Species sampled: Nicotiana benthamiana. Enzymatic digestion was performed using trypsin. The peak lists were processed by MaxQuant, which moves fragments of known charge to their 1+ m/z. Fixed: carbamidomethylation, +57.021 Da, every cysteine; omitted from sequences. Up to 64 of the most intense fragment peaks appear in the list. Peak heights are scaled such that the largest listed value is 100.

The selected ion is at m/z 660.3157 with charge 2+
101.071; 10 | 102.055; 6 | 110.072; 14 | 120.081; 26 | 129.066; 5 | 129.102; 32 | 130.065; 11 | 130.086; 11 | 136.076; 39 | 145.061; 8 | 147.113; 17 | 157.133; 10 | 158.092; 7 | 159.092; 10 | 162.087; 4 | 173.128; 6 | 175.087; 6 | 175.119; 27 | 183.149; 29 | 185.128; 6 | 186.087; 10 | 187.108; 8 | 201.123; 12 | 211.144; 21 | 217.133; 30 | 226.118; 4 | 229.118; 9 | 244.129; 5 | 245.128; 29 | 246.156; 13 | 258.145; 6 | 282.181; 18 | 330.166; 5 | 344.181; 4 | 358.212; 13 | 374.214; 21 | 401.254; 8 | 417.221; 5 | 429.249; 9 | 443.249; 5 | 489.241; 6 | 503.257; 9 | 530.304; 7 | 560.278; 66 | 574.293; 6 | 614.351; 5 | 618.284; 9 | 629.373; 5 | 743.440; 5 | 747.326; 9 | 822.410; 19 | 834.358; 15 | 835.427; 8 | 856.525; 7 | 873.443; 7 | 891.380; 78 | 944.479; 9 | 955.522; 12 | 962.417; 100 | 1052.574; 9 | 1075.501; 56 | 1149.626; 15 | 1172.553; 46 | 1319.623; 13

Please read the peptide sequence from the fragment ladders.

The precursor's neutral mass is 1318.617 Da, given m/z 660.3157 and charge 2+.

y ladder as read from the C-terminus, with water plus a proton (19.018) as the base:
y1 175.119: +156.101 = R
y3 374.214: +199.095 = a gap, perhaps A + Q
y4 489.241: +115.027 = D
y5 618.284: +129.043 = E
y6 747.326: +129.042 = E
y7 834.358: +87.032 = S
y8 891.380: +57.022 = G
y9 962.417: +71.037 = A
y10 1075.501: +113.084 = L/I
y11 1172.553: +97.052 = P
Subtracting the last y ion from MH+: 147.07 = F

Take a proton (1.007) as the start and read the b series from the N-terminus:
b2 245.128: +244.121 = a gap, perhaps F + P, or L/I + M
b3 358.212: +113.084 = L/I
b4 429.249: +71.037 = A

Partial sequence: FPLAGSEED<199.095>R. Read L as L or I.

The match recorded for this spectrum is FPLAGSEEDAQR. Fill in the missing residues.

The gap of 199.095 is AQ, calculated 199.096.
Its calculated mass is 1318.615 Da, and the precursor gives 1318.617.

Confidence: 99%
Assigned peaks:
mz,ion
962.417,y9
891.380,y8
1075.501,y10
1172.553,y11
217.133,a2
183.149,int(PL-CO)
245.128,b2
175.119,y1
120.081,imm F
211.144,int(PL)
374.214,y3
282.181,int(PLA)
834.358,y7
358.212,b3
1319.623,precursor
101.071,imm Q
157.133,int(LA-CO)
429.249,b4
618.284,y5
747.326,y6
145.061,int(GS)
401.254,a4
158.092,y1-NH3
102.055,imm E
185.128,int(LA)
489.241,y4
129.066,int(AG)